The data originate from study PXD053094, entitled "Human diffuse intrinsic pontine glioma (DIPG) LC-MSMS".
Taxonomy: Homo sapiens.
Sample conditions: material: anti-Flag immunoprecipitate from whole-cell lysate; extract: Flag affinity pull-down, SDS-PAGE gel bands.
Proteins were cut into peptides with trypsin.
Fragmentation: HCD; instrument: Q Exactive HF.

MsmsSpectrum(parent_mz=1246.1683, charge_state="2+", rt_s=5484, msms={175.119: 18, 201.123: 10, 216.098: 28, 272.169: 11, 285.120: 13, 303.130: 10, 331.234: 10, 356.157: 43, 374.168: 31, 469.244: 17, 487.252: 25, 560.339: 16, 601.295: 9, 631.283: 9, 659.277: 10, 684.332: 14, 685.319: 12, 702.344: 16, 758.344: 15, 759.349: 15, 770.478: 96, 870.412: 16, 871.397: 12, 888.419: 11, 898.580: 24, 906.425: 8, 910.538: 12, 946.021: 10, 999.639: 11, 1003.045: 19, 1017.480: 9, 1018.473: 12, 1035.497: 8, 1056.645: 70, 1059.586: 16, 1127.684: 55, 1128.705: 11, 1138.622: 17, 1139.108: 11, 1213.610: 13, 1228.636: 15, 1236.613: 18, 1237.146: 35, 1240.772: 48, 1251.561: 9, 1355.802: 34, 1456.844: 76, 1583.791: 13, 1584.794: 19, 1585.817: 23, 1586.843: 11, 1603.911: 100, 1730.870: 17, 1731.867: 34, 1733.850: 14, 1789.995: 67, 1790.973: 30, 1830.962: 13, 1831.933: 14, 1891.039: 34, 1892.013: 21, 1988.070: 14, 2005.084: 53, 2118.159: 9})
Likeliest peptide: SQSAINTWFTDLAGTKPLTQLAK
Estimated confidence: high, 99%
PTMs: none
Molecular formula: C112H179N29O35
Precursor mass error: +4.1 ppm
Intensity explained: 74%
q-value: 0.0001
Measured neutral mass: 2490.322 Da
Stretches of unproven order: S1-Q2, G14-T15, P17-L18, T19-Q20, L21-K23
Marked peaks:
331.234 y(3)
560.339 y(5)
770.478 y(7)
898.580 y(8)
1056.645 y(10)
1127.684 y(11)
1240.772 y(12)
1355.802 y(13)
1456.844 y(14)
1603.911 y(15)
1789.995 y(16)
1891.039 y(17)
946.021 y(17)++
2005.084 y(18)
1003.045 y(18)++
2118.159 y(19)
1059.586 y(19)++
1138.622 y(21)++
216.098 b(2)
303.130 b(3)
374.168 b(4)
487.252 b(5)
601.295 b(6)
702.344 b(7)
888.419 b(8)
1035.497 b(9)
1251.561 b(11)
201.123 y(2)-NH3
1988.070 y(18)-NH3
285.120 b(3)-H2O
356.157 b(4)-H2O
469.244 b(5)-H2O
684.332 b(7)-H2O
685.319 b(7)-NH3
870.412 b(8)-H2O
871.397 b(8)-NH3
1017.480 b(9)-H2O
1018.473 b(9)-NH3
1237.146 parent-H2O++